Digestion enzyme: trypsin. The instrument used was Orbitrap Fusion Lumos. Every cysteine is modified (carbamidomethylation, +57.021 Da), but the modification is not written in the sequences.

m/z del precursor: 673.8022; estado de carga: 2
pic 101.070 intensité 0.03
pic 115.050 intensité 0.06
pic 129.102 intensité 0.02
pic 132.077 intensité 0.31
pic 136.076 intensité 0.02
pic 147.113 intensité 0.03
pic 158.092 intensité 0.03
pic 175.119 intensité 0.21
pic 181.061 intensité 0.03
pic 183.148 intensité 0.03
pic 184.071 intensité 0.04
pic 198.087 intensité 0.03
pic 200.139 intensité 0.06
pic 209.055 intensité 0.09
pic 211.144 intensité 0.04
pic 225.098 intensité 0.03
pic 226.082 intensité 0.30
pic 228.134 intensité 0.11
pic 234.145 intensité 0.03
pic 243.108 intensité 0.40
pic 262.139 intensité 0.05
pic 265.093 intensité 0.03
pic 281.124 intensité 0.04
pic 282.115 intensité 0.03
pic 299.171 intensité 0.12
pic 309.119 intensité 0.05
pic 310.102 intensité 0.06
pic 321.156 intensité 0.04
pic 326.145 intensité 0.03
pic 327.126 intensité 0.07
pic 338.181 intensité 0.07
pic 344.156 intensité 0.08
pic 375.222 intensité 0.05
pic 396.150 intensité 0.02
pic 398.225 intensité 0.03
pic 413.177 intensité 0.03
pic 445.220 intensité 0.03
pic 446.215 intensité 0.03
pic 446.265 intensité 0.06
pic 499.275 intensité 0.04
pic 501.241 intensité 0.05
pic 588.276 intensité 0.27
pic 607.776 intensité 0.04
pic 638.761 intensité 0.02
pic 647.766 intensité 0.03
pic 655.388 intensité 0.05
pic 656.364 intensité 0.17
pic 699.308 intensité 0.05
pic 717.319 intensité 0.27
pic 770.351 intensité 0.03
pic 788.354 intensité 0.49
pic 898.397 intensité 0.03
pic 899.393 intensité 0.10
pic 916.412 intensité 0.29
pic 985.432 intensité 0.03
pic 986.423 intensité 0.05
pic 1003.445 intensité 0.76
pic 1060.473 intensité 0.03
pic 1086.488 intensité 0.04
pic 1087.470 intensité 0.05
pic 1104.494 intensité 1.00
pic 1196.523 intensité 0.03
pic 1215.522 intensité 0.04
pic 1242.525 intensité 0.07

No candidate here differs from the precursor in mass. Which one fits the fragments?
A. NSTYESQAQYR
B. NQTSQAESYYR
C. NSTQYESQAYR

B = NQTSQAESYYR.

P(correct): 99%
Assignments: y9 at 1104.494 | y8 at 1003.445 | y6 at 788.354 | b2 at 243.108 | b2-NH3 at 226.082 | y7 at 916.412 | y4 at 588.276 | y5 at 717.319 | y1 at 175.119 | y7-NH3 at 899.393 | b3 at 344.156 | y2 at 338.181 | b3-NH3 at 327.126 | y3 at 501.241 | y8-NH3 at 986.423 | y5-H2O at 699.308 | y9-NH3 at 1087.470 | y9-H2O at 1086.488 | y2-NH3 at 321.156 | y10-NH3 at 1215.522 | y10-H2O++ at 607.776 | y7-H2O at 898.397 | b3-H2O at 326.145 | y6-H2O at 770.351 | y1-NH3 at 158.092 | b4-H2O at 413.177 | b2-H2O at 225.098 | imm. Q at 101.070 | y8-H2O at 985.432 | imm. Y at 136.076